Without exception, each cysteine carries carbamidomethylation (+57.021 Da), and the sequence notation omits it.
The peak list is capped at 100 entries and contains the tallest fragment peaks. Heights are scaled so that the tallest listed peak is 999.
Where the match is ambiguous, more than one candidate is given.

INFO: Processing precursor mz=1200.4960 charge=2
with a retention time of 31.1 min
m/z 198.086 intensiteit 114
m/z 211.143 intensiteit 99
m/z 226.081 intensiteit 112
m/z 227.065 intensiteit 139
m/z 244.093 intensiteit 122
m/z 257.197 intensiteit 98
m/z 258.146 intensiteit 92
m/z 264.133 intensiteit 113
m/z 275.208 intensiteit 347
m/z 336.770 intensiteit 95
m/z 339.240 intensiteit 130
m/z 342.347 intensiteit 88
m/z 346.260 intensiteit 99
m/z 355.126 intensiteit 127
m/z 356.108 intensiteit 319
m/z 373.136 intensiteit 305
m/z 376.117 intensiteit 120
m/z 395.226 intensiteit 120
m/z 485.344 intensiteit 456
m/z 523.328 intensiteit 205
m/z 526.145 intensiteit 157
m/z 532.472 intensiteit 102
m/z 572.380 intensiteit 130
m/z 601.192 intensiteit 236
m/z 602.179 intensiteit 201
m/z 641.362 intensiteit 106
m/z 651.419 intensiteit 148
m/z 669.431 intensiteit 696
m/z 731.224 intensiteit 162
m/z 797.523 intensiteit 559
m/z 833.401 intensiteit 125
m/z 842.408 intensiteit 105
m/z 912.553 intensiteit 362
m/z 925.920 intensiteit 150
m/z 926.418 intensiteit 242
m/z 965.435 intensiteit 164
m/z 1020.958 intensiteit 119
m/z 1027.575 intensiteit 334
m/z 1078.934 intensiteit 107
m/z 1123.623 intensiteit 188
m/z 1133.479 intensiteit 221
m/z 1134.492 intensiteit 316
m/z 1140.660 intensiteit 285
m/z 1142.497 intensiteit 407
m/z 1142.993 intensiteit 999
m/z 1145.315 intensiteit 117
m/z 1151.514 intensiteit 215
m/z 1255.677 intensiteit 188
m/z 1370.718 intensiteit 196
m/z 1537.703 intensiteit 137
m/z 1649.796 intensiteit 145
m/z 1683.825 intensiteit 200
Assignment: QDEMDES[Phospho]DDDLDDKPSPIKK
Confidence in the match: near certain, 99%
Molecular formula: C94H151N24O45PS; Precursor error: +2.1 ppm; Explained intensity: 64%; Bond coverage: 12 of 19; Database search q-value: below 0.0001; Taxon: Mus musculus; Observed mass: 2398.977 Da; Residues whose order the peaks leave open: Q1-D2, M4-D8, P17-I18
Annotation: 669.43 is y6 | 797.52 is y7 | 485.34 is y4 | 912.55 is y8 | 275.21 is y2 | 1027.58 is y9 | 356.11 is b3-NH3 | 373.14 is b3 | 1140.66 is y10 | 601.19 is b5-H2O | 1151.51 is p-H3PO4++ | 523.33 is int. PSPIK | 602.18 is b5-NH3 | 1683.83 is y15-H3PO4 | 1370.72 is y12 | 1255.68 is y11 | 1123.62 is y10-NH3 | 965.44 is y17-H3PO4++ | 731.22 is b6-NH3 | 651.42 is y6-H2O | 227.07 is b2-NH3 | 339.24 is int. PIK | 572.38 is y5 | 355.13 is b3-H2O | 244.09 is b2 | 395.23 is int. PSPI | 376.12 is int. DEM | 226.08 is b2-H2O | 842.41 is y15-H3PO4++ | 211.14 is int. PI | 257.20 is y2-H2O

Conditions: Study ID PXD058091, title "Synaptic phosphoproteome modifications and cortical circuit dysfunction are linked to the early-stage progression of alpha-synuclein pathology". The specimen is from Mus musculus. Conditions of this sample: strain: C57; material: sensorimotor cortex homogenate; treatment: alpha-synuclein preformed fibrils; time: 3 months post-injection; extract: phosphopeptide enrichment (PolyMAC). The protein sample was treated with trypsin for digestion. Acquisition details: instrument Orbitrap Fusion Lumos, fragmentation HCD.